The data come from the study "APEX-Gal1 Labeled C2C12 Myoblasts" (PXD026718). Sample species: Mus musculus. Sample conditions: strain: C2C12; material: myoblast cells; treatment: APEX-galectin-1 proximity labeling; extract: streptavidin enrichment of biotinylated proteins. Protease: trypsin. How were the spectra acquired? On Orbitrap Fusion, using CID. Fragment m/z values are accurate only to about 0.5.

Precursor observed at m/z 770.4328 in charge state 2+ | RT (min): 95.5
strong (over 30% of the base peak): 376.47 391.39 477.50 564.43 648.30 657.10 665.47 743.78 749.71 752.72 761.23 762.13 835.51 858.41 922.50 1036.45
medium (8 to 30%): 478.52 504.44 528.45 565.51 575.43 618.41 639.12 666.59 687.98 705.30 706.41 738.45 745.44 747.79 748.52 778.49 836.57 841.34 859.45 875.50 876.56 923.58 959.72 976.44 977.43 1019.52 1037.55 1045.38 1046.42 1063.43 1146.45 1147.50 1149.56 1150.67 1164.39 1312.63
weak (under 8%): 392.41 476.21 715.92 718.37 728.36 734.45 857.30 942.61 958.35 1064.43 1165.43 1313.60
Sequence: NIYLNSGLTSTK(tmt) - 99%
Chemical formula: C65[13C]4H115N16[15N]O22 | Monoisotopic mass: 1538.8507 Da | Mass error: +0.2 ppm | Matched intensity: 68% | From protein: Disintegrin and metalloproteinase domain-containing protein 17 (Adam17, Q9Z0F8) | Protein positions: 377-388 | Observed mass: 1538.851 Da | Order not shown by the fragments: N1-I2
Identified fragments: 376.47 y1; 391.39 b3; 392.41 b3+i; 476.21 a4; 477.50 y2; 478.52 y2+i; 504.44 b4; 564.43 y3; 565.51 y3+i; 575.43 y9²⁺; 618.41 b5; 657.10 y10²⁺; 665.47 y4; 666.59 y4+i; 705.30 b6; 706.41 b6+i; 734.45 a7; 745.44 b7-NH3; 761.23 p-H2O²⁺; 778.49 y5; 835.51 y6; 836.57 y6+i; 857.30 b8-H2O; 875.50 b8; 876.56 b8+i; 922.50 y7; 923.58 y7+i; 958.35 b9-H2O; 976.44 b9; 977.43 b9+i; 1019.52 y8-NH3; 1036.45 y8; 1037.55 y8+i; 1046.42 b10-NH3; 1063.43 b10; 1064.43 b10+i; 1146.45 b11-H2O; 1147.50 b11-H2O+i; 1149.56 y9; 1150.67 y9+i; 1312.63 y10; 1313.60 y10+i